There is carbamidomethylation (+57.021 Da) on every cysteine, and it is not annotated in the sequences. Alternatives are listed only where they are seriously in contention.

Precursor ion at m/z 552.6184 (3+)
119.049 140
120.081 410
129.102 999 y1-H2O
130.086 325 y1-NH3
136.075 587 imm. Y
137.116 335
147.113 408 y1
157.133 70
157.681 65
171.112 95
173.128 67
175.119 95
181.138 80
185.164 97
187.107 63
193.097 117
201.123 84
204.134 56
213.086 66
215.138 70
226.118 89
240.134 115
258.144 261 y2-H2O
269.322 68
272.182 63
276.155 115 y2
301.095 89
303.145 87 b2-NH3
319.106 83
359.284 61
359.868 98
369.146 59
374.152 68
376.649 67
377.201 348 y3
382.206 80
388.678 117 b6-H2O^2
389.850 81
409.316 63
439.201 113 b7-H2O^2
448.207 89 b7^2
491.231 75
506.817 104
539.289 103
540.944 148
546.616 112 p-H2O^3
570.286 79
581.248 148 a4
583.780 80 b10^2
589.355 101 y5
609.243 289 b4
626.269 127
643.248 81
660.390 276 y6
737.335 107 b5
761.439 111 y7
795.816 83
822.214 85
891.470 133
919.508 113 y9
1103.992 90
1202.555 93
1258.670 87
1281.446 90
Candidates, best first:
#1 YRCEKGTTAVLTEK, very high
Modified residues: only the fixed ones | Molecular formula: C70H118N20O24S | Theoretical neutral mass: 1654.8349 Da | Precursor error: -0.9 ppm | Matched intensity: 52% | Cleavages seen: 9 of 13 | Protein: Proteasome subunit beta type-7 (PSMB7, Q99436) | Measured neutral mass: 1654.833 Da

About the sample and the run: In terms of species, the sample is from Homo sapiens. Recorded for this sample: strain: MDA-MB-231; material: conditioned medium (secretome); method: SILAC, Q Exactive. Cleavage enzyme: trypsin. Fragmentation technique: HCD.